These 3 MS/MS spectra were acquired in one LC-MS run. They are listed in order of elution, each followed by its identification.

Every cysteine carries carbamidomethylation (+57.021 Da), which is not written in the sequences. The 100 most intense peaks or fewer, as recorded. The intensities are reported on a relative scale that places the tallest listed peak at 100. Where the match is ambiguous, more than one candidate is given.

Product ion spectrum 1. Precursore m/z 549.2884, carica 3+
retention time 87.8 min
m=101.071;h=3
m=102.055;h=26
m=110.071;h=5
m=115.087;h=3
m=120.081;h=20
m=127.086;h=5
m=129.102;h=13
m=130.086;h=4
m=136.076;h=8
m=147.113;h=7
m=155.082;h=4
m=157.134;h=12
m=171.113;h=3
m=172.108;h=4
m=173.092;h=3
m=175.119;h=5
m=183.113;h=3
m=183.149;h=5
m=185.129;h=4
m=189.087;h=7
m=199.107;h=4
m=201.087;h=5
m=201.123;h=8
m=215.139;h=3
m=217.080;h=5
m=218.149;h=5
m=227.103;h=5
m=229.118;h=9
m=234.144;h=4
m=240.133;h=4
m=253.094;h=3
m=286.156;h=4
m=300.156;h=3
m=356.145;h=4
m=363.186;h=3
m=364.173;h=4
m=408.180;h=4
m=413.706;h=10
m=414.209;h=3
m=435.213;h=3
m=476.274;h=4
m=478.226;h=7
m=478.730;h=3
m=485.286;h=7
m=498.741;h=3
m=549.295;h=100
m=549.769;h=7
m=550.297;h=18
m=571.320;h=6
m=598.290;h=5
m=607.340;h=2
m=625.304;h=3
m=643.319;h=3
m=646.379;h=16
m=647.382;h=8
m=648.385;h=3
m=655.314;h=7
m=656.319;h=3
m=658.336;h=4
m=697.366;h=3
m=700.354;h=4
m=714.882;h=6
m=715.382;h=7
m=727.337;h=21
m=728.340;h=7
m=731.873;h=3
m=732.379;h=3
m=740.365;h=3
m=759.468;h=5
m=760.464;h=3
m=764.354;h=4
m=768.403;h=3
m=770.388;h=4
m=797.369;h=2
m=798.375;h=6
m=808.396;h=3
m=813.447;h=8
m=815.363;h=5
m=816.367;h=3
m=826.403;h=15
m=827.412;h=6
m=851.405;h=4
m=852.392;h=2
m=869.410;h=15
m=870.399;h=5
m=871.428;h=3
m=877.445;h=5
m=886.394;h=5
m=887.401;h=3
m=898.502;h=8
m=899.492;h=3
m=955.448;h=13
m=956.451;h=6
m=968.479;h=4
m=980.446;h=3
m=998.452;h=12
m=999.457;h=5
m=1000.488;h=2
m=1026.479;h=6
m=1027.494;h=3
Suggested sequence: NDKDLNDAIGILESK selected as M+1
Assignment confidence: 0.90
Bonds covered: 7 of 14
Order not fixed by the main ion series: N1-D7, G10-I11
Peak labels: 147.11 y1; 234.14 y2; 363.19 y3; 476.27 y4; 646.38 y6; 759.47 y7; 815.36 b7; 408.18 b7^2; 886.39 b8; 129.10 y1-H2O; 130.09 y1-NH3; 173.09 y3-H2O^2; 697.37 b13-H2O^2; 102.06 immonium E; 647.38 y6 M+1; 648.39 y6 M+2; 816.37 b7 M+1; 887.40 b8 M+1

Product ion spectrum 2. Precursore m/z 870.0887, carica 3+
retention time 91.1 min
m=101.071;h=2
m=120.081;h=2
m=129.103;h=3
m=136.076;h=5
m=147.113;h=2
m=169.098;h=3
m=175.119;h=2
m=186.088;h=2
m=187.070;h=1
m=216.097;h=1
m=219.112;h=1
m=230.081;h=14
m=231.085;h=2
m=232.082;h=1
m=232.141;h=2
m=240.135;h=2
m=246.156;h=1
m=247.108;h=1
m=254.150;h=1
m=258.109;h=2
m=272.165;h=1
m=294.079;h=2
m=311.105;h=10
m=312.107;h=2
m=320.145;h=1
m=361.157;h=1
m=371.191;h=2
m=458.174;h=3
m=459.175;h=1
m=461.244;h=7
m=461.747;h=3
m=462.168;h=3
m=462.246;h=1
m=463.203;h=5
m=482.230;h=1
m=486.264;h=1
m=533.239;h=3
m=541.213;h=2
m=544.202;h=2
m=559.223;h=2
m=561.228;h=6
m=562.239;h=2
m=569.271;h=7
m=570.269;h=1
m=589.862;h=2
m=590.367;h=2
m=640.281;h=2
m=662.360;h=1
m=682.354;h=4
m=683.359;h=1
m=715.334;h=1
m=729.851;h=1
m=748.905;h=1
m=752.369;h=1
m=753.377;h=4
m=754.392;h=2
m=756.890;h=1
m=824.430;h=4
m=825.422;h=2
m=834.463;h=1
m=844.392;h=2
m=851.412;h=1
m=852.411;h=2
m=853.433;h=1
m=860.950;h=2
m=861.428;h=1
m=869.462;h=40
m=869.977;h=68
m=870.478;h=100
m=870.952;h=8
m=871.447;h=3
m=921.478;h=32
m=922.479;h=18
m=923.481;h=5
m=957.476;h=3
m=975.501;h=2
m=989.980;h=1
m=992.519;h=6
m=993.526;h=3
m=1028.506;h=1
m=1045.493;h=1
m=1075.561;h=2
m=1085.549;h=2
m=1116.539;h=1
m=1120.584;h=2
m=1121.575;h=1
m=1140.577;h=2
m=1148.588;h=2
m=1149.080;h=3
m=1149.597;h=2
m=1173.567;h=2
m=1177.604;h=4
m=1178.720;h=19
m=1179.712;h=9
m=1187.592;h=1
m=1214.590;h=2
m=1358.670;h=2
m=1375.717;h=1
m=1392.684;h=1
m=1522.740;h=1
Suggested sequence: YM[+15.9949]FTVADKIENTGQAPAALSSYGR selected as M+2
Assignment confidence: 0.98
Bonds covered: 16 of 23
Order not fixed by the main ion series: Y1-M2, V5-I9, N11-T12, S21-Y22
Peak labels: 175.12 y1; 232.14 y2; 482.23 y4; 569.27 y5; 682.35 y6; 753.38 y7; 824.43 y8; 921.48 y9; 461.24 y9^2; 992.52 y10; 1120.58 y11; 1177.60 y12; 1392.68 y14; 1148.59 y22^2; 311.11 b2; 458.17 b3; 559.22 b4; 1085.55 b9; 1214.59 b10; 715.33 b12^2; 975.50 y10-NH3; 752.37 y15-H2O^2; 247.11 b2-CH4SO; 541.21 b4-H2O; 640.28 b5-H2O; 169.10 int(AP); 186.09 int(GQ); 187.07 int(AD); 216.10 int(NT); 240.14 int(APA); 101.07 immonium Q; 120.08 immonium F; 136.08 immonium Y; 312.11 b2 M+1; 459.18 b3 M+1; 461.75 y9^2 M+1; 462.25 y9^2 M+2; 570.27 y5 M+1; 683.36 y6 M+1; 922.48 y9 M+1; 923.48 y9 M+2; 993.53 y10 M+1; 1149.08 y22^2 M+1

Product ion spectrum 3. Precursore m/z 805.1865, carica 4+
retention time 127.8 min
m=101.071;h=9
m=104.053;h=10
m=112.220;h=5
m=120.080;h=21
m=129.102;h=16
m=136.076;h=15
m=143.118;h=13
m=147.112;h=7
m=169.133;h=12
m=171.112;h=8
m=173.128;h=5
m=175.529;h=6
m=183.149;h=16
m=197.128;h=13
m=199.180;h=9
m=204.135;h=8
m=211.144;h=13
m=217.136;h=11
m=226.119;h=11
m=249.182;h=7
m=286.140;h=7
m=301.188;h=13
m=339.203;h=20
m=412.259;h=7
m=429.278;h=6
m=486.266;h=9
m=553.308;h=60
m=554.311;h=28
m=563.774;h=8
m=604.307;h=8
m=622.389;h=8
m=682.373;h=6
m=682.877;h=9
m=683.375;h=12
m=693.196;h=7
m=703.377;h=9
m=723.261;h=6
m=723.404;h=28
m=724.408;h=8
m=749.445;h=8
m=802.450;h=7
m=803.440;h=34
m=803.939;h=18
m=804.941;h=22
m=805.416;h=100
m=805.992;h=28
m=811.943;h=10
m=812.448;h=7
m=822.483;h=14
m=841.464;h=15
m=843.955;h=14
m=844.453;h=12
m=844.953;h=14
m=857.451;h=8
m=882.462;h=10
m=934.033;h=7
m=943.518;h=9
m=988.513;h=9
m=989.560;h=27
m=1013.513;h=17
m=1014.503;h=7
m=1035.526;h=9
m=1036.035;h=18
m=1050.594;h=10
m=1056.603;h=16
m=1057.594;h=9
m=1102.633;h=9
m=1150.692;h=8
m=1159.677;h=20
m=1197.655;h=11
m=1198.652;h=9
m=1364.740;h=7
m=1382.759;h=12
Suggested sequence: AVDVKPGNTMPLQFIPVGSIIHNVEMKPGK selected as M+1
Assignment confidence: 0.85
Bonds covered: 9 of 29
Order not fixed by the main ion series: A1-V2, V4-T9, P11-I15, P16-M26
Peak labels: 147.11 y1; 204.14 y2; 301.19 y3; 429.28 y4; 803.44 y15^2; 1102.63 y20^2; 171.11 b2; 286.14 b3; 882.46 b9; 1013.51 b10; 129.10 y1-H2O; 412.26 y4-NH3; 143.12 a2; 804.94 parent^4; 339.20 int(PLQ); 101.07 immonium Q; 104.05 immonium M; 120.08 immonium F; 803.94 y15^2 M+1

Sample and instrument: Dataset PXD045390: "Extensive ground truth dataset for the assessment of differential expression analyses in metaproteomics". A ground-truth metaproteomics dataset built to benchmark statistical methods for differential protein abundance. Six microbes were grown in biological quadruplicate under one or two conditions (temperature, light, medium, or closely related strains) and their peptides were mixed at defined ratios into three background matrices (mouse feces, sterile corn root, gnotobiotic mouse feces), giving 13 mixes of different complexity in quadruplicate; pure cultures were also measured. The digestion used trypsin. Spectra from Orbitrap Exploris 480, fragmentation method HCD.